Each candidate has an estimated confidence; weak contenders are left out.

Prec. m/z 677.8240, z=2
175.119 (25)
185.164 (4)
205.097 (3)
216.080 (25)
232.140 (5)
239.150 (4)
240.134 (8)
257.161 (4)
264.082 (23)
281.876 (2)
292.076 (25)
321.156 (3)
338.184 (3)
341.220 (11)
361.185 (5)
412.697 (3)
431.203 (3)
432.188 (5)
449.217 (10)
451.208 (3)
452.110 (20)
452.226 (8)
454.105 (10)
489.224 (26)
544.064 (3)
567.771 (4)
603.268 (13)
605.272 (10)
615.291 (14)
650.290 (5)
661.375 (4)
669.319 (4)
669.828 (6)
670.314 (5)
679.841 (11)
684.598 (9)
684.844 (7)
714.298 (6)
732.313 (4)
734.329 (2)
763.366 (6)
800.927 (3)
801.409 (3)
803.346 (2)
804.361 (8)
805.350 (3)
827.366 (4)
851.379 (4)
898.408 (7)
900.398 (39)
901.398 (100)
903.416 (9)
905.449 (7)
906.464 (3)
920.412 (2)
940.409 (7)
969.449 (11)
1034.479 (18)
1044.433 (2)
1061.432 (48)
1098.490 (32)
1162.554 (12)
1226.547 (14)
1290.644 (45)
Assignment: KQEAAIM[Oxidation]DYNR
How sure: 95%
Competing matches: n/a
Elemental formula: C56H91N17O20S
Precursor mass error: -0.9 ppm
Matched intensity: 22%
Bonds covered: 7 of 10
Precursor neutral mass: 1353.633 Da
Ion assignments:
mz,ion
175.119,y1
239.150,b2-H2O
240.134,b2-NH3
257.161,b2
452.226,y3
605.272,y10-NH3 2+
650.290,y5-CH4SO
669.319,parent-NH3 2+
827.366,y6
898.408,y7
903.416,b8
905.449,y8-CH4SO
969.449,y8
1098.490,y9
1162.554,y10-CH4SO
1226.547,y10

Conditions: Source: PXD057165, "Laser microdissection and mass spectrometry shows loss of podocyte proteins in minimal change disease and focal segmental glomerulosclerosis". The sample was taken from Homo sapiens. Conditions of this sample: material: kidney glomeruli (laser-microdissected, FFPE biopsy); clinical group: membranous nephropathy. The sample was digested using trypsin. The measurements were made on Q Exactive.